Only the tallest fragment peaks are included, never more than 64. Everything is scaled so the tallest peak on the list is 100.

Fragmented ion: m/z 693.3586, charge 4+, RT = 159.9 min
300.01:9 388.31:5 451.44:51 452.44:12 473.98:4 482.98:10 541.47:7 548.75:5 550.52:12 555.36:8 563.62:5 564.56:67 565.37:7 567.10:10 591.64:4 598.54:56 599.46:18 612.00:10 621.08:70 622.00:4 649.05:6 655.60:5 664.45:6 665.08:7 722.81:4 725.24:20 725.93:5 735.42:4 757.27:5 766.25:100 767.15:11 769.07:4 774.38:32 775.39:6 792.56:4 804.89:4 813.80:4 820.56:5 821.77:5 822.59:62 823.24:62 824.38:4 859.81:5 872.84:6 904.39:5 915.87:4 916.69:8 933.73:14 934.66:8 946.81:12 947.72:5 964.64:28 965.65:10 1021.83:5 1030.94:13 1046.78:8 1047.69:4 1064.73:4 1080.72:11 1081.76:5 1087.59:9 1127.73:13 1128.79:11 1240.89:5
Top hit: [TMTpro]-VDTDGN[Deamidated]GYISFNELNDLFK[TMTpro] 95%
Modified residues: a TMTpro tag on the N-terminus, deamidation on N6 and a TMTpro tag on K19; Calculated mass: 2769.3994 Da; Cleavages seen: 10 of 18; Order not shown by the fragments: V1-D4, N6-G7, N12-D16
What each peak is: 300.01 y2^2, 451.44 y1, 452.44 y1 isotope, 482.98 b7^2, 564.56 b8^2, 598.54 y2, 599.46 y2 isotope, 612.00 b9-18^2, 621.08 b9^2, 649.05 y8^2, 664.45 b10^2, 722.81 y9^2, 735.42 b4, 766.25 y10^2, 774.38 b5-18 or b18^3, 792.56 b5, 822.59 y11^2, 904.39 y12^2, 964.64 b7, 965.65 b7 isotope, 1030.94 b16^2, 1127.73 b8, 1128.79 b8 isotope, 1240.89 b9

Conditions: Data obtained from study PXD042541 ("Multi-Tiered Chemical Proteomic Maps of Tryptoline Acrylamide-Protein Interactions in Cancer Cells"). Species of origin: Homo sapiens. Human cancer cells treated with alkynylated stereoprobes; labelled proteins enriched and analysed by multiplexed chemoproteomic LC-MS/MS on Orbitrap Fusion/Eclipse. Digestion enzyme: trypsin. Fragmentation was done with CID. Expect fragment mass errors of up to 0.5 m/z.